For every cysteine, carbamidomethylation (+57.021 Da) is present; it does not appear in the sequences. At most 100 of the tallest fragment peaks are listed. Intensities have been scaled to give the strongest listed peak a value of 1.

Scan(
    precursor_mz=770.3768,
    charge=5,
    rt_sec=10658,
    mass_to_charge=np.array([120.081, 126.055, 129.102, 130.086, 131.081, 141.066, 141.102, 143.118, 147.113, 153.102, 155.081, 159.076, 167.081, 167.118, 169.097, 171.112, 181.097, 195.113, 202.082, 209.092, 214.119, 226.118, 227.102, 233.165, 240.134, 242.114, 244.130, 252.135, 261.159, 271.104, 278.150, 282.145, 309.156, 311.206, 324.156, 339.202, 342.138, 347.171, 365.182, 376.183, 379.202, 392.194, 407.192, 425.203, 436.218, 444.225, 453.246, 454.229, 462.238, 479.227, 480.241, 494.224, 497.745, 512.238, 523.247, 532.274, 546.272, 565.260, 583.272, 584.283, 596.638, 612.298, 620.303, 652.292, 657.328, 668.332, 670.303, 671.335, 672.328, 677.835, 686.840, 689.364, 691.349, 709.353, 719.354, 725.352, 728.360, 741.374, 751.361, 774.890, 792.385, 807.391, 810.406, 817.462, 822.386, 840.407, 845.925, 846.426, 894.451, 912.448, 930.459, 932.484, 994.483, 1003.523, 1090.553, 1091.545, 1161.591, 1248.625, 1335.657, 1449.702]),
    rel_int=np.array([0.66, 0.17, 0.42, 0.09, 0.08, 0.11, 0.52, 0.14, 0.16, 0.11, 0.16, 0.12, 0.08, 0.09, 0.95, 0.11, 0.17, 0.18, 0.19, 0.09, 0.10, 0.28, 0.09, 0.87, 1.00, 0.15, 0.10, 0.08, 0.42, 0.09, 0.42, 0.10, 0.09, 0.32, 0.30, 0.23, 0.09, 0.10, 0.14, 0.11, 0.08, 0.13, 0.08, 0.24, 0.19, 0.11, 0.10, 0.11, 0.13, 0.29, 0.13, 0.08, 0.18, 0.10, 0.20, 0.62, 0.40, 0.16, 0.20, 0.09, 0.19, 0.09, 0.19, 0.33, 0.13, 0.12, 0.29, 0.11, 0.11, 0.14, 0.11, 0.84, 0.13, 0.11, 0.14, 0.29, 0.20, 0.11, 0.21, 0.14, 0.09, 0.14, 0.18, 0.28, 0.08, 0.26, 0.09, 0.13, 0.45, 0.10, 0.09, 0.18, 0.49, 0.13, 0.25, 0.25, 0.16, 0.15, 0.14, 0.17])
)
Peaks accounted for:
120.081: immonium F
129.102: y1-H2O
130.086: y1-NH3
147.113: y1
233.165: a2
240.134: internal-APA
261.159: b2
278.150: y2
282.145: internal-PPS
324.156: internal-PPE
339.202: internal-PAAV
392.194: y3
425.203: internal-PPET
453.246: internal-PAAVN
454.229: internal-PPSTA
479.227: y4
512.238: internal-PPETS
583.272: internal-PPETSA
596.638: y18 3+
668.332: y13 2+
689.364: y6
725.352: y14 2+
774.890: y15 2+
810.406: y16 2+
817.462: y7
845.925: y17 2+
846.426: y17 2+ isotope
894.451: y18 2+
912.448: b9-H2O
930.459: b9
932.484: y8
1003.523: y9
1090.553: y10
1161.591: y11
1248.625: y12
1335.657: y13
1449.702: y14
Top hit: IFPPETSASVAAT(+79.97)PPPSTASAPAAVNSSASADKPLSNMK (prob. 60%); or IFPPETS(+79.97)ASVAATPPPSTASAPAAVNSSASADKPLSNMK (prob. 10%); or IFPPETSAS(+79.97)VAATPPPSTASAPAAVNSSASADKPLSNMK (prob. 10%); or IFPPETSASVAATPPPS(+79.97)TASAPAAVNSSASADKPLSNMK (prob. 5%)
The site of the modification is ambiguous.
Source protein: Poly [ADP-ribose] polymerase 1 (PARP1, P09874)
Location: 356-394
Species: Homo sapiens

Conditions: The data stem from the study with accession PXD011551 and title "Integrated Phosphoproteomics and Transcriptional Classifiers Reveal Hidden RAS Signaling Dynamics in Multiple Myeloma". This one is from Homo sapiens. Conditions of this sample: health: multiple myeloma; strain: MM.1S; extract: phosphopeptide enrichment (Fe3+-IMAC). The sample was digested using trypsin. The measurements used Q Exactive Plus as the mass spectrometer and HCD for fragmentation.